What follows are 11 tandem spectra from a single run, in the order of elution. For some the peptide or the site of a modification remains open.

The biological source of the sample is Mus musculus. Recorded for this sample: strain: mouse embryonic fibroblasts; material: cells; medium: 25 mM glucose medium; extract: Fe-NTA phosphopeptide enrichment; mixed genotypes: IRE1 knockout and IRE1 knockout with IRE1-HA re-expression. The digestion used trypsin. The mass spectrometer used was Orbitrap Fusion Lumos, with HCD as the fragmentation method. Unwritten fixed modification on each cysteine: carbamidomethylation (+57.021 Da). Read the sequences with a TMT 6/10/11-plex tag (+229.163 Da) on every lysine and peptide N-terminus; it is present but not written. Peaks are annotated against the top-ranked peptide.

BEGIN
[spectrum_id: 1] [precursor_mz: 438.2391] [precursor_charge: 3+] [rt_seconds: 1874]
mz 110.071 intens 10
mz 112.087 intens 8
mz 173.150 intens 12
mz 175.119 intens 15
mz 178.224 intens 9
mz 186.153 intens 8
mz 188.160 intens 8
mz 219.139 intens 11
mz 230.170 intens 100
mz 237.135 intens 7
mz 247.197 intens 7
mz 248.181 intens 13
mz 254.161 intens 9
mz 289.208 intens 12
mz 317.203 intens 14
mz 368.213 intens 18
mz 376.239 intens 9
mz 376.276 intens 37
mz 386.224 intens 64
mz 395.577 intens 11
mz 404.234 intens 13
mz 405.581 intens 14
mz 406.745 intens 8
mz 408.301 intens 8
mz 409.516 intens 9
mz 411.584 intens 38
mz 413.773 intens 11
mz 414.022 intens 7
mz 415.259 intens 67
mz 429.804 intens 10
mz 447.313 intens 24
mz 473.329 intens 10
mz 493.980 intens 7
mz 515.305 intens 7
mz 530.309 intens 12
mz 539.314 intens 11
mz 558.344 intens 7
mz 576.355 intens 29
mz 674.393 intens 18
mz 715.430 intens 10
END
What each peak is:
376.276 → y1
447.313 → y2
576.355 → y3
415.259 → y5++
317.203 → b1
558.344 → y3-H2O
715.430 → y4-NH3
406.745 → y5-NH3++
386.224 → b2-H3PO4
289.208 → a1
405.581 → p-H3PO4+++
254.161 → int. PR
112.087 → immonium R-NH3
230.170 → intact tag
Proposed peptide: SS[Phospho]PREAK [confident]
Mods: phosphorylation on S2
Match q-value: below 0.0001
Taxon: Mus musculus

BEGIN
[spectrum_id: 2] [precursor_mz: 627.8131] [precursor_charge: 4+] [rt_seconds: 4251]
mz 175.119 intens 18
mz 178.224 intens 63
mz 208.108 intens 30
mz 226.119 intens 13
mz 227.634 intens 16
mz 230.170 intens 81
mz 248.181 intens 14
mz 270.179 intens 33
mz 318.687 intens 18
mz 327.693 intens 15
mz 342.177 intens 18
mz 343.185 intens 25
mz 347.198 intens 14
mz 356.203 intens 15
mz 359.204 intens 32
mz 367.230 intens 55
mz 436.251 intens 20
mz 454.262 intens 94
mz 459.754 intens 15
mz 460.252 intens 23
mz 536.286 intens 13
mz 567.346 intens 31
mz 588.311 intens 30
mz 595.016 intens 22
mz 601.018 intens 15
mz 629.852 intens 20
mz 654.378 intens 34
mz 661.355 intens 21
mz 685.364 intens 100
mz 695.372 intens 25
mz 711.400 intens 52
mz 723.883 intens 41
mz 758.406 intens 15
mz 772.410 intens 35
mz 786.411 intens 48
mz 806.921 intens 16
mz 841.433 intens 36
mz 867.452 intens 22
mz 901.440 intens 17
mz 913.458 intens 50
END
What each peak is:
175.119 → y1
359.204 → y3
460.252 → y4
588.311 → y5
685.364 → y6
343.185 → y6++
786.411 → y7
901.440 → y8
629.852 → y9++
695.372 → y10++
723.883 → y11++
772.410 → y12++
367.230 → b1
454.262 → b2
227.634 → b2++
567.346 → b3
654.378 → b4
327.693 → b4++
711.400 → b5
356.203 → b5++
342.177 → y3-NH3
806.921 → y13-H3PO4++
436.251 → b2-H2O
318.687 → b4-H2O++
347.198 → b5-H2O++
867.452 → b7-H3PO4
226.119 → int. PQ
661.355 → int. GMKD
758.406 → int. PGMKD
230.170 → intact tag
Proposed peptide: HSLSGSS[Phospho]PGMKDTPQTPSR [probable]; else HSLSGS[Phospho]SPGMKDTPQTPSR [unlikely]
Positional isomers that this scan does not fully resolve.
Mods: phosphorylation on S7
Taxon: Mus musculus

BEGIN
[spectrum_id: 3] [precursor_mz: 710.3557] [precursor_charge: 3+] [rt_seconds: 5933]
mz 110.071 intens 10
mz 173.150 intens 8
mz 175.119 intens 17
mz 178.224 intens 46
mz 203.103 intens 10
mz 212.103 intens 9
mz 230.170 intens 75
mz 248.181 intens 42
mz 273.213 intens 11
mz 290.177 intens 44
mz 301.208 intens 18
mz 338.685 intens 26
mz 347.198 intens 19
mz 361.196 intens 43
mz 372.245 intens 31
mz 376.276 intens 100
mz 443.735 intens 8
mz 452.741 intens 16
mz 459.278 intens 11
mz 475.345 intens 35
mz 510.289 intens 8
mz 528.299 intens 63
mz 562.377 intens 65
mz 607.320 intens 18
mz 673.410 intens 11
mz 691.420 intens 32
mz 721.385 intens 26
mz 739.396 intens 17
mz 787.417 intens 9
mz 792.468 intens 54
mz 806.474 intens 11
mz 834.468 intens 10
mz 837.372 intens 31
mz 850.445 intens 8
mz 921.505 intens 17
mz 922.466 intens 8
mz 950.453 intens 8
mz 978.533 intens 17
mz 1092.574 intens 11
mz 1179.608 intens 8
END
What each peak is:
376.276 → y1
475.345 → y2
562.377 → y3
691.420 → y4
792.468 → y5
921.505 → y6
978.533 → y7
1092.574 → y8
1179.608 → y9
301.208 → b1
372.245 → b2
459.278 → b3
837.372 → b6
950.453 → b7
673.410 → y4-H2O
452.741 → y6-NH3++
528.299 → b4-H3PO4
739.396 → b6-H3PO4
273.213 → a1
922.466 → a7
212.103 → int. PN
230.170 → intact tag
Proposed peptide: AASS[Phospho]PNLSNGETESVK [confident]
Mods: phosphorylation on S4
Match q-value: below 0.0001

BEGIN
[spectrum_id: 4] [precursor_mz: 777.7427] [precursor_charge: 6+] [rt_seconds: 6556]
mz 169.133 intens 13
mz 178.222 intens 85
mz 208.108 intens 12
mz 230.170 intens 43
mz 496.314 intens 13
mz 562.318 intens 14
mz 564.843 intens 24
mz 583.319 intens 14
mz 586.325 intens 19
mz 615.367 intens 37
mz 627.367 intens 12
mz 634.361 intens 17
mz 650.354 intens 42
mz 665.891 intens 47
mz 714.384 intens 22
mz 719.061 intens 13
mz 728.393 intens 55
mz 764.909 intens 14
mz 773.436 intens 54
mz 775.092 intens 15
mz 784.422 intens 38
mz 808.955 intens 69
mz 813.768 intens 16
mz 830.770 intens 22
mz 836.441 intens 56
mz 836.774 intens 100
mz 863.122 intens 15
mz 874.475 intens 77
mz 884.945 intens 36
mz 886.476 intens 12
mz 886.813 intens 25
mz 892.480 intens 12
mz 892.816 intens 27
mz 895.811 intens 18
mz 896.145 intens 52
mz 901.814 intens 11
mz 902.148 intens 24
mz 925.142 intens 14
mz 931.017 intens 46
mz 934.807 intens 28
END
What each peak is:
634.361 → y3
496.314 → y4++
564.843 → y5++
615.367 → y6++
665.891 → y7++
773.436 → y9++
808.955 → y10++
874.475 → y11++
583.319 → y11+++
931.017 → y12++
562.318 → b3
586.325 → b9++
650.354 → b10++
714.384 → b11++
884.945 → b14++
728.393 → b16+++
784.422 → b18+++
627.367 → int. PDGK
230.170 → intact tag
Proposed peptide: GFQPSRPTAQQEPDGKPASS[Phospho]PVIMASQTTHKEEK [likely]; else GFQPSRPTAQQEPDGKPAS[Phospho]SPVIMASQTTHKEEK [unlikely]
Positional isomers that this scan does not fully resolve.
Taxon: Mus musculus

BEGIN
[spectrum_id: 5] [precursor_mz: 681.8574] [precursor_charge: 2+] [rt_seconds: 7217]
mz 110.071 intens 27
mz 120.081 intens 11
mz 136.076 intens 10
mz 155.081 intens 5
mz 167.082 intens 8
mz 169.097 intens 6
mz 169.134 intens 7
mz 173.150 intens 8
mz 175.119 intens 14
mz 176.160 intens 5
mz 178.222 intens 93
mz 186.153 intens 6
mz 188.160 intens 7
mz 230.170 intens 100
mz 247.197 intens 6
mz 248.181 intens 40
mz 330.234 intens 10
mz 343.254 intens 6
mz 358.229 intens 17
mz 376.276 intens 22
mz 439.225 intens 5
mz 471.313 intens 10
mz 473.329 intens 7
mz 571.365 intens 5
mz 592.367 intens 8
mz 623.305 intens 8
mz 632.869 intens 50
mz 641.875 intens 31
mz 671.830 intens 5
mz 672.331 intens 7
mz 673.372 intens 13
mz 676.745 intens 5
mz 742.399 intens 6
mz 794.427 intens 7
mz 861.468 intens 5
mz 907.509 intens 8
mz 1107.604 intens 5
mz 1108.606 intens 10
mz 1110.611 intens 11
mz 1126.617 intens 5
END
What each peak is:
376.276 → y1
358.229 → b1
471.313 → b2
673.372 → b4
592.367 → y3-H3PO4
672.331 → y3-H2O
794.427 → y5-H3PO4
907.509 → y6-H3PO4
742.399 → b5-H3PO4
330.234 → a1
632.869 → p-H3PO4++
120.081 → immonium F
230.170 → intact tag
Proposed peptide: QLSDS[Phospho]FK [confident]
Mods: phosphorylation on S5
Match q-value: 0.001
Taxon: Mus musculus

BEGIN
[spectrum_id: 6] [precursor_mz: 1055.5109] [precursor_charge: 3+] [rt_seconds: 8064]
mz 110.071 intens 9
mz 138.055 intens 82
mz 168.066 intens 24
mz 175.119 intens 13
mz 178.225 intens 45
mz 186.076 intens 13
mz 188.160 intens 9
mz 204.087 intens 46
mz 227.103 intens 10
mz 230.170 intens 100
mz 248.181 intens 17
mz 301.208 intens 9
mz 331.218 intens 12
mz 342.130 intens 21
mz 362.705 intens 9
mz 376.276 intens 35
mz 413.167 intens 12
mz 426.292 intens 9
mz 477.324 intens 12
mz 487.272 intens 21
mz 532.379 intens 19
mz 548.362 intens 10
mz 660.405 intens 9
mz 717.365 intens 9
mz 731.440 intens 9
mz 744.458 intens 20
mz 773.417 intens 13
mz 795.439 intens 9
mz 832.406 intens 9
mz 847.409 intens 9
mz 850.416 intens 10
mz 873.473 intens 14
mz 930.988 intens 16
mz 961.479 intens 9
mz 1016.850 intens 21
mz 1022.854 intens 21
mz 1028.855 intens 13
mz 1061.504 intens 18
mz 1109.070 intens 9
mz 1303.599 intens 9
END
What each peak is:
376.276 → y1
477.324 → y2
548.362 → y3
773.417 → y12++
873.473 → y14++
930.988 → y15++
1109.070 → y18++
331.218 → b1
487.272 → b3-H3PO4
850.416 → b6-H3PO4
1022.854 → p-H3PO4+++
230.170 → intact tag
Proposed peptide: TSS[Phospho]FTDQLDDVTPNRENASTQATK [possible]; else TS[Phospho]SFTDQLDDVTPNRENASTQATK [unlikely]; else TSSFT[Phospho]DQLDDVTPNRENASTQATK [unlikely]
Positional isomers that this scan does not fully resolve.
Taxon: Mus musculus

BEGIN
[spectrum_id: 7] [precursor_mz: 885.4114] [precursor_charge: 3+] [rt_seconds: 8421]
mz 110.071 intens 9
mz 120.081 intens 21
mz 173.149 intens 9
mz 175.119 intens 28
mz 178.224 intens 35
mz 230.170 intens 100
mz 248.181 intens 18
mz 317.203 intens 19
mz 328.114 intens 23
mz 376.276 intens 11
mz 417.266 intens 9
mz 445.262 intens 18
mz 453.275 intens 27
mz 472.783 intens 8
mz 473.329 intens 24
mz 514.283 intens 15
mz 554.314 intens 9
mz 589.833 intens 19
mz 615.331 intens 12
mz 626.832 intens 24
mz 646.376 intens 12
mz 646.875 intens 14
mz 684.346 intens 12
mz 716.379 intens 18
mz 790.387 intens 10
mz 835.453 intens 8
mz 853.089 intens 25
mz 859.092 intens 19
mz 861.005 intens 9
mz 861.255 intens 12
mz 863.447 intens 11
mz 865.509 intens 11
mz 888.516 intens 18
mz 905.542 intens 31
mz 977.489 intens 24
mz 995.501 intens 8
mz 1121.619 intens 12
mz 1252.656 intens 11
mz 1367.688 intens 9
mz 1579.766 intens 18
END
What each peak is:
175.119 → y1
905.542 → y5
453.275 → y5++
1121.619 → y7
1252.656 → y8
626.832 → y8++
1367.688 → y9
684.346 → y9++
1579.766 → y11
790.387 → y11++
317.203 → b1
445.262 → b2
888.516 → y5-NH3
514.283 → b3-H3PO4
615.331 → b4-H3PO4
716.379 → b5-H3PO4
863.447 → b6-H3PO4
977.489 → b7-H3PO4
417.266 → a2
328.114 → int. PDD
120.081 → immonium F
230.170 → intact tag
Proposed peptide: SQS[Phospho]TTFNPDDMSEPEFKR [likely]; else SQST[Phospho]TFNPDDMSEPEFKR [unlikely]; else SQSTT[Phospho]FNPDDMSEPEFKR [unlikely]
Positional isomers that this scan does not fully resolve.
Taxon: Mus musculus

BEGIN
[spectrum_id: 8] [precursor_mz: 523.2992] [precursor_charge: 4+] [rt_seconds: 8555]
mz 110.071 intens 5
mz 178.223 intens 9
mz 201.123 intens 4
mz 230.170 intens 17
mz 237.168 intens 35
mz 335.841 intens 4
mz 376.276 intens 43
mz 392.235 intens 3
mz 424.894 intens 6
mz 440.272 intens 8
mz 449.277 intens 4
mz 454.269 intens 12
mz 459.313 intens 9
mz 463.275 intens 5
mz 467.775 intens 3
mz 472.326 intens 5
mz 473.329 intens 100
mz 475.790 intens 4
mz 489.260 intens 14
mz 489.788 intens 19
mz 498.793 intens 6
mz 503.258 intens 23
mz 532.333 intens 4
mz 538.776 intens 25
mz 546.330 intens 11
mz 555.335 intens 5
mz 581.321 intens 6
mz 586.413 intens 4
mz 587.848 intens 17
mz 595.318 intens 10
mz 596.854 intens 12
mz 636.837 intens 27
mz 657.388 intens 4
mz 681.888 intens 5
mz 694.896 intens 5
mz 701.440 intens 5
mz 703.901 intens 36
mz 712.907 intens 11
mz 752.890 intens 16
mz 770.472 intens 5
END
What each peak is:
376.276 → y1
473.329 → y2
237.168 → y2++
586.413 → y3
701.440 → y4
503.258 → b6++
335.841 → b6+++
538.776 → b7++
595.318 → b8++
752.890 → b11++
657.388 → b4-H3PO4
770.472 → b5-H3PO4
454.269 → b6-H3PO4++
489.788 → b7-H3PO4++
546.330 → b8-H3PO4++
596.854 → b9-H3PO4++
636.837 → b9-H2O++
703.901 → b11-H3PO4++
201.123 → int. TV
110.071 → immonium H
230.170 → intact tag
Proposed peptide: TRTS[Phospho]LHALTVDLPK [possible]; else T[Phospho]RTSLHALTVDLPK [unlikely]; else TRT[Phospho]SLHALTVDLPK [unlikely]
Positional isomers that this scan does not fully resolve.
Taxon: Mus musculus

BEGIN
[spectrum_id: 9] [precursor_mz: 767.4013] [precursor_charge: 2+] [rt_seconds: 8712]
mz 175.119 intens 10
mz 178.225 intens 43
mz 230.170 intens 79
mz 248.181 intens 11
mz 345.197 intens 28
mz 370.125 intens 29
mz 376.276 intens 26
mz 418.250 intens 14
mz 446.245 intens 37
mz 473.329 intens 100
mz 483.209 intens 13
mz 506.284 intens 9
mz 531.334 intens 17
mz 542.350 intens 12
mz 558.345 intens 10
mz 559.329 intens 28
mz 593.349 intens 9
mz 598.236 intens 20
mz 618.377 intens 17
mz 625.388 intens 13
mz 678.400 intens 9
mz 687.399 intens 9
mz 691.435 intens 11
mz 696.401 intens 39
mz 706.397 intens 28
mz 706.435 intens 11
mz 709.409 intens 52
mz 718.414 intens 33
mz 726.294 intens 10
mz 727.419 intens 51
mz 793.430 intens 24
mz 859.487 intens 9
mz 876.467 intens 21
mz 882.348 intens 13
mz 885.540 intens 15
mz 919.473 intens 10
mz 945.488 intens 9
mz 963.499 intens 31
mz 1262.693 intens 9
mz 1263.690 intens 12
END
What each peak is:
376.276 → y1
473.329 → y2
345.197 → b1
446.245 → b2
559.329 → b3
706.397 → b4
793.430 → b5
542.350 → y3-H3PO4
876.467 → b6-H2O
963.499 → b7-H3PO4
418.250 → a2
531.334 → a3
678.400 → a4
718.414 → p-H3PO4++
230.170 → intact tag
Proposed peptide: DTIFSTS[Phospho]PK [probable]; else DTIFST[Phospho]SPK [unlikely]
Positional isomers that this scan does not fully resolve.
Mods: phosphorylation on S7
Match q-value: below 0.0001
Taxon: Mus musculus

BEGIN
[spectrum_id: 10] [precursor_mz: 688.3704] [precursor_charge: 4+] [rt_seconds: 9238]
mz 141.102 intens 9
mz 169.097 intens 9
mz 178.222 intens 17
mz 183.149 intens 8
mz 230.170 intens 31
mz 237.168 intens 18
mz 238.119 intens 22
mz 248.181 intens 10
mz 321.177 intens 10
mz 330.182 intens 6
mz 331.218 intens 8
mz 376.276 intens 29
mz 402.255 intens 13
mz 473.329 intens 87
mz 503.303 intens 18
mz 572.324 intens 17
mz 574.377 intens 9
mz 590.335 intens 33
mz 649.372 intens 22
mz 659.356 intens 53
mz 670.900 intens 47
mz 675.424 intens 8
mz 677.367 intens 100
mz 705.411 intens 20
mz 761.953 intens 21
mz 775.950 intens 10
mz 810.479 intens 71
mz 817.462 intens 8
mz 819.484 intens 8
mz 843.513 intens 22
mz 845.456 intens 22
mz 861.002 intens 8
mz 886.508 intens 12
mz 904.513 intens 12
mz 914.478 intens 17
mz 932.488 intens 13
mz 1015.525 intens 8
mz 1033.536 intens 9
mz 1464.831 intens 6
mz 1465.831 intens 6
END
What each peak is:
376.276 → y1
473.329 → y2
237.168 → y2++
574.377 → y3
675.424 → y4
843.513 → y6
670.900 → y10++
331.218 → b1
402.255 → b2
503.303 → b3
590.335 → b4
677.367 → b5
845.456 → b7
932.488 → b8
1033.536 → b9
705.411 → y11-H3PO4++
761.953 → y12-H3PO4++
810.479 → y13-H3PO4++
861.002 → y14-H3PO4++
904.513 → y15-H3PO4++
572.324 → b4-H2O
659.356 → b5-H2O
914.478 → b8-H2O
1015.525 → b9-H2O
649.372 → a5
817.462 → a7
141.102 → int. PA-CO
169.097 → int. PA
230.170 → intact tag
Proposed peptide: TATSSPASTPLS[Phospho]PMRLPATTPK [confident]
Mods: phosphorylation on S12
Taxon: Mus musculus

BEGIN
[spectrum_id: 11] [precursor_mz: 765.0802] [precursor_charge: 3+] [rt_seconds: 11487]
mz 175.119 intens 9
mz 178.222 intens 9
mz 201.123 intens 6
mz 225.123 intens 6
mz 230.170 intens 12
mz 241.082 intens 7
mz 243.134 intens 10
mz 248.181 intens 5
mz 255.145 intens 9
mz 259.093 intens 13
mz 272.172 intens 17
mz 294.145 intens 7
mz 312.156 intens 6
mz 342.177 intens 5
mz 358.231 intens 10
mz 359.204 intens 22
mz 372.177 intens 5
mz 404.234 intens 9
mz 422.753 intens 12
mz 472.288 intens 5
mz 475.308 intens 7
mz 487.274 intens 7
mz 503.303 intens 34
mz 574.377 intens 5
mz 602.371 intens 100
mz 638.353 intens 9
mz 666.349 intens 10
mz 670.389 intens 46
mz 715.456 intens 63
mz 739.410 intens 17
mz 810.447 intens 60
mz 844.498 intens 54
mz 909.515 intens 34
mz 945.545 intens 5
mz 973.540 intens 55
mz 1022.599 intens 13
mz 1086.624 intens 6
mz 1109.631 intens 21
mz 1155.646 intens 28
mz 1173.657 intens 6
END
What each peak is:
175.119 → y1
272.172 → y2
359.204 → y3
472.288 → y4
670.389 → y6
404.234 → b2
503.303 → b3
602.371 → b4
715.456 → b5
844.498 → b6
973.540 → b7
1086.624 → b8
1173.657 → b9
255.145 → y2-NH3
342.177 → y3-NH3
739.410 → y7-H3PO4
810.447 → y8-H3PO4
909.515 → y9-H3PO4
1022.599 → y10-H3PO4
1109.631 → y11-H3PO4
1155.646 → b9-H2O
475.308 → a3
574.377 → a4
945.545 → a7
201.123 → int. LS
225.123 → int. IE-H2O
241.082 → int. EE-H2O
243.134 → int. IE
259.093 → int. EE
372.177 → int. IEE
230.170 → intact tag
Proposed peptide: SSVVIEELSLVAS[Phospho]PTLSPR [confident]
Mods: phosphorylation on S13
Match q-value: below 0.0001
Taxon: Mus musculus